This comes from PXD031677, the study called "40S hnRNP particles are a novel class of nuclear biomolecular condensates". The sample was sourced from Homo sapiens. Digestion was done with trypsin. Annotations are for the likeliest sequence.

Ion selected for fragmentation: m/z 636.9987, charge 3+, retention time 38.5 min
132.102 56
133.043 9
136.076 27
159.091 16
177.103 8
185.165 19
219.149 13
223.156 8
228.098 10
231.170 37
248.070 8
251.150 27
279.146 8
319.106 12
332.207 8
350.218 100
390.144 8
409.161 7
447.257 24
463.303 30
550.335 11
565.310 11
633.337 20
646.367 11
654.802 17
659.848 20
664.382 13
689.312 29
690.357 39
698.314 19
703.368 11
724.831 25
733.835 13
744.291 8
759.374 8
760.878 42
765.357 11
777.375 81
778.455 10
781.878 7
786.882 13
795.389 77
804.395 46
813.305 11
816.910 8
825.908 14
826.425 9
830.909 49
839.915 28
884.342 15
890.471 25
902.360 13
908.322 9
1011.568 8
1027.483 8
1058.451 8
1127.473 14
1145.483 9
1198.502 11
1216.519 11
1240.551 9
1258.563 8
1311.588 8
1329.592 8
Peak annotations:
- y1, 132.102
- y2, 231.170
- b3, 350.218
- b4, 463.303
- b5, 550.335
- b6, 664.382
- b9, 1011.568
- b12++, 659.848
- b13++, 703.368
- b14++, 760.878
- b15++, 804.395
- b16++, 839.915
- b3-H2O, 332.207
- b6-H2O, 646.367
- b15-H2O++, 795.389
- b16-H2O++, 830.909
- a2, 185.165
- internal IH-CO, 223.156
- internal IH, 251.150
- Y immonium, 136.076
Call: VIHLSNLPHSGYSDSAVL, probability 99%
Mass error: +0.1 ppm | Explained intensity: 50% | Cleavages seen: 11 of 17 | Protein's organism: Homo sapiens | Neutral mass: 1907.974 Da